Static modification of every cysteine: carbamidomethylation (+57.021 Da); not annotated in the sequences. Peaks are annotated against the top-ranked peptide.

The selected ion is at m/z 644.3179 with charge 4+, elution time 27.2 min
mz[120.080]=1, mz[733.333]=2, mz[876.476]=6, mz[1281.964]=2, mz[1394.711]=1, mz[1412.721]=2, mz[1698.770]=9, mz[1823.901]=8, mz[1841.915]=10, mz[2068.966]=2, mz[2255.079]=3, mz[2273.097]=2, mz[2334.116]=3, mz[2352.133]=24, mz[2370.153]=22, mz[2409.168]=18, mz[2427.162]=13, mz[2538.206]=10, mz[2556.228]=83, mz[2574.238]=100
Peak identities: [(876.48, "y(6)"), (1412.72, "y(10)"), (1841.92, "y(14)"), (2273.10, "y(18)"), (2370.15, "y(19) +P"), (2427.16, "y(20) +G"), (733.33, "b(7)"), (1698.77, "b(15)"), (1394.71, "y(10)-H2O"), (1823.90, "y(14)-H2O"), (2255.08, "y(18)-H2O"), (2352.13, "y(19)-H2O"), (2409.17, "y(20)-H2O"), (2574.24, "parent"), (120.08, "imm F")]
Top hit: FGPGKMDSRGEHRQDRRERPY (0.90)
Molecular formula: C107H168N40O33S | Precursor error: +0.3 ppm | Intensity explained: 69% | Bond coverage: 6 of 20 | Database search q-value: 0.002 | Protein: RNA-binding protein FUS (FUS, P35637) | Measured neutral mass: 2573.242 Da | Order not fixed by the main ion series: G4-D7, S8-E11, H12-D15, R16-Y21

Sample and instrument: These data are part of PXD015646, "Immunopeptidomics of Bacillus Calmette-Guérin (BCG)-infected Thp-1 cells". Sample details: organism: Homo sapiens infected with Mycobacterium bovis BCG; strain: THP-1; material: macrophage-like cells (PMA-differentiated); treatment: infection with BCG-GFP; extract: HLA class I-bound peptides (W6/32 immunoprecipitation); fraction: pooled even HPLC fractions. No protease step here; the peptides were measured undigested. Measured on Orbitrap Fusion Lumos.